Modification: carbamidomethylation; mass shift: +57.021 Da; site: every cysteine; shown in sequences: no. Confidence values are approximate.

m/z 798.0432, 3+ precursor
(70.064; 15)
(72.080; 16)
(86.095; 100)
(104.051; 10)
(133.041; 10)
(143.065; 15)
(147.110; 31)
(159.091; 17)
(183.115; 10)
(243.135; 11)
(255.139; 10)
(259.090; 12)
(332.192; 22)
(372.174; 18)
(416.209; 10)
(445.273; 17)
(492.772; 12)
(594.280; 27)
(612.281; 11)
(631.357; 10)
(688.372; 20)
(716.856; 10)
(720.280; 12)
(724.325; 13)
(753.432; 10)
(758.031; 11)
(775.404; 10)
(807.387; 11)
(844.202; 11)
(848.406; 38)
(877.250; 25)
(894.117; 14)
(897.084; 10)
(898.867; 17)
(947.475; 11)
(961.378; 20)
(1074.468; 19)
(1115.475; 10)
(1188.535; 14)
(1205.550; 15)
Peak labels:
72.080 → imm V
86.095 → imm L/I
104.051 → imm M
133.041 → imm C(cam)
147.110 → y1
159.091 → imm W
243.135 → internal LE
259.090 → internal EE
332.192 → y3
372.174 → internal LEE
445.273 → y4
594.280 → y10-18^2
631.357 → y5
688.372 → y6
848.406 → y7
947.475 → y8
961.378 → b10
1074.468 → b11
1188.535 → y10-17
1205.550 → y10
Sequences that fit:
#1 MGAAVGQDCALLEEVCGWINAK (90%)
Mods: only the fixed ones; Elemental formula: C101H162N28O33S3; Precursor mass error: +2.4 ppm; Explained intensity: 64%; Cleavages seen: 10 of 21; Source protein: dihydropyrimidine dehydrogenase (NADP(+)) (L484_019329, W9RAZ6); Position in protein: 196-217; Measured neutral mass: 2391.108 Da; Order not fixed by the main ion series: M1-A10, N20-A21

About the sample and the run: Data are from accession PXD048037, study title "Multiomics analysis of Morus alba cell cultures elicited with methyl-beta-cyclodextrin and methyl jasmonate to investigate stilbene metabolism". The sample comes from Morus alba. Recorded for this sample: material: suspension culture cells; extract: total protein, phenol extraction, tryptic digest; treatment: control (unelicited); time: 24 h. Enzyme: trypsin. Recorded with CID fragmentation (instrument: 6550 iFunnel Q-TOF LC/MS).